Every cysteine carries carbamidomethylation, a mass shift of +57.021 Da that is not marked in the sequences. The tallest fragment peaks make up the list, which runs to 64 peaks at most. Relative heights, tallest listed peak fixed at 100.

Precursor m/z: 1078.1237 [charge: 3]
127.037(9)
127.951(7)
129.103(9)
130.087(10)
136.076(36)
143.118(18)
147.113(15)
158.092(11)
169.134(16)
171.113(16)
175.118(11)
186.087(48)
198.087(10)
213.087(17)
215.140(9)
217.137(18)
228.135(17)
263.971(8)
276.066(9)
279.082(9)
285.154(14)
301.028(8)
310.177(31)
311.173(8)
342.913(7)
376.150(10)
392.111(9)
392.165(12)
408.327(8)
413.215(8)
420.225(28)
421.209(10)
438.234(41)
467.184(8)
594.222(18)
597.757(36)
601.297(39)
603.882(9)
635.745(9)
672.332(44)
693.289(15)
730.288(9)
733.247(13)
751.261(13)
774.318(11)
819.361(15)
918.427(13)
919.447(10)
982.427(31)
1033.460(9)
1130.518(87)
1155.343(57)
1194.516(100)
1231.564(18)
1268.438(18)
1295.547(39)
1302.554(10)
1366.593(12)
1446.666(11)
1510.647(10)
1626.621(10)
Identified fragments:
y1+ +K	147.11
y2+ +Y	310.18
y3+ +Q	438.23
y4+ +Y	601.30
y5+ +A	672.33
y6+ +M[+15.9949]	819.36
y7+ +Y	982.43
y9+ +PD	1194.52
y9++	597.76
y10+ +T	1295.55
y11+ +A	1366.59
y13+ +GS	1510.65
b3+ +IMM[+15.9949]	392.17
b6+ +EDD	751.26
b9+ +ECD	1155.34
b10+ +L	1268.44
y1-H2O+	129.10
y1-NH3+	130.09
y3-H2O+	420.23
y3-NH3+	421.21
y7-CH4SO+	918.43
y8-CH4SO+	1033.46
y10-CH4SO+	1231.56
b6-H2O+	733.25
a2+	217.14
int GI-CO	143.12
int NA-CO	158.09
int GI	171.11
int NA	186.09
int PD	213.09
int IN	228.14
int CD	276.07
int MM[+15.9949]	279.08
int GIN	285.15
int PDY	376.15
int M[+15.9949]ED	392.11
int PDYM[+15.9949]A	594.22
imm Y	136.08
Rank 1: IMM[+15.9949]EDDECDLVGINAGSATPDYM[+15.9949]AYQYK
ID confidence: more likely than not
Alternative assignments: IM[+15.9949]MEDDECDLVGINAGSATPDYM[+15.9949]AYQYK - less likely
Taxon: Phaeodactylum tricornutum

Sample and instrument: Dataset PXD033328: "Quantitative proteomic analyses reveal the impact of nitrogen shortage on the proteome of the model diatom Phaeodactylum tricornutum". The material is from Phaeodactylum tricornutum. Experimental condition: strain: Pt1 CCMP2561; material: cells; time: 7 days. Digestion was done with trypsin. Spectra from Q Exactive HF, fragmentation method HCD.